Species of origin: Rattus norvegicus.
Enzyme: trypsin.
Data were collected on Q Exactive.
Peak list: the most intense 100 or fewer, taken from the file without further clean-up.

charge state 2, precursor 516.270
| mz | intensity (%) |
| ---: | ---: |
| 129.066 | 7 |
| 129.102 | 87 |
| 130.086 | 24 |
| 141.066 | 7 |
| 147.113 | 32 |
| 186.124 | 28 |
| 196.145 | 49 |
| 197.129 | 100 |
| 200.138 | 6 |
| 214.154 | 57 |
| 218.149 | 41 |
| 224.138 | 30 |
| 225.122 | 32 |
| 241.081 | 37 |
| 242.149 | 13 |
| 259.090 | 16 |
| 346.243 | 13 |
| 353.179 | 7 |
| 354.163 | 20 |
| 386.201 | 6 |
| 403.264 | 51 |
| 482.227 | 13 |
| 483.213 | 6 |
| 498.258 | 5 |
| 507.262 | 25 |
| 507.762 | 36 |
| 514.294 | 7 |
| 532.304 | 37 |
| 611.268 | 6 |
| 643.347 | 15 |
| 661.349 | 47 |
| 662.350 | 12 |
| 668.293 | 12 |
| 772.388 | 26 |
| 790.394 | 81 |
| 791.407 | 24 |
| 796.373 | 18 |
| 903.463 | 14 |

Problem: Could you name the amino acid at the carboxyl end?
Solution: Lysine, i.e. K.

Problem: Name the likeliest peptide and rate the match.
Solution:
* QLEEEGKAK - 99%

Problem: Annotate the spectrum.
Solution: y1 = 147.113, y2 = 218.149, y3 = 346.243, y4 = 403.264, y5 = 532.304, y6 = 661.349, y7 = 790.394, y8 = 903.463, b2 = 242.149, y1-H2O = 129.102, y1-NH3 = 130.086, y2-H2O = 200.138, y5-H2O = 514.294, y6-H2O = 643.347, y7-H2O = 772.388, b2-H2O = 224.138, b2-NH3 = 225.122, b3-H2O = 353.179, b3-NH3 = 354.163, b4-H2O = 482.227, b4-NH3 = 483.213, b5-H2O = 611.268, b6-H2O = 668.293, b7-H2O = 796.373, a2 = 214.154, precursor-H2O++ = 507.262, precursor-NH3++ = 507.762, int. GK = 186.124, int. EE-H2O = 241.081, int. EE = 259.090, int. EGKA = 386.201, y6 M+1 = 662.350

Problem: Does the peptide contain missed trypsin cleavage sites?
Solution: Cleavage did not occur after K7; the total is 1.